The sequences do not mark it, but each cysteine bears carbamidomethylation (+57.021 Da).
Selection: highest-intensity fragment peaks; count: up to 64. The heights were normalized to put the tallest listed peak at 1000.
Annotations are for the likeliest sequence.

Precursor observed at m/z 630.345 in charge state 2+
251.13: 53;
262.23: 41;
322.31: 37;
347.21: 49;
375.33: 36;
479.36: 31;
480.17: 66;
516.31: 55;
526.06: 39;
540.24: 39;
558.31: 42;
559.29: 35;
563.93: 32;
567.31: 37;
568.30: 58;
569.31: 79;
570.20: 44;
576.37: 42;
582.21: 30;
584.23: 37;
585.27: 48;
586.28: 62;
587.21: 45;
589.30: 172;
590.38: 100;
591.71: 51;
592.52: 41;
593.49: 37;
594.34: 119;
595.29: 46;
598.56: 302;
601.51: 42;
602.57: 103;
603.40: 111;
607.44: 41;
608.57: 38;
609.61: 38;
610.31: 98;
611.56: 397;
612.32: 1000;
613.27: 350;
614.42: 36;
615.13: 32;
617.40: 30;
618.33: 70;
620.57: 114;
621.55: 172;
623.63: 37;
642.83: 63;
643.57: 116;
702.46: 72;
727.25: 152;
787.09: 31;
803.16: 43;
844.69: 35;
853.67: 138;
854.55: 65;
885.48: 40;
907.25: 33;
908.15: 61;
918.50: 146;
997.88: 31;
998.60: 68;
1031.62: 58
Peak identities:
ion	m/z
y2	262.23
y3	375.33
y5	603.40
y6	702.46
y8	918.50
y9	1031.62
b5	558.31
b8	885.48
b9	998.60
b5-H2O	540.24
precursor-H2O^2+	621.55
Likeliest peptide: DIISEVDILSR (90%)
Modified residues: none
Molecular formula: C54H94N14O20
Theoretical neutral mass: 1258.6769 Da
Share of listed intensity explained: 14%
Bonds covered: 6 of 10
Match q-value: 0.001
Source protein: Polyribonucleotide nucleotidyltransferase (pnp, O51745)
Taxon: Borreliella burgdorferi
Precursor neutral mass: 1258.675 Da
Order not fixed by the main ion series: D1-I2, S4-E5, D7-I8, S10-R11

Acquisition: Species of origin: Borreliella burgdorferi. Cell lysate separated on 10-40% glycerol gradient into 20 fractions; filter-aided SDS/urea digestion with trypsin, C18 desalting; nanoAcquity BEH C18 nanoLC, LTQ Orbitrap Velos, top-10 data-dependent CID, label-free. Sample details: run type: fraction series; strain: B31-5A4; material: cell lysate; medium: BSK-II medium; extract: glycerol gradient 10-40% fraction; fraction: fraction 5. The peptides result from digestion with trypsin. Spectra were acquired by CID fragmentation; the instrument was LTQ Orbitrap Velos. The fragment scans are low resolution (about ±0.5 m/z).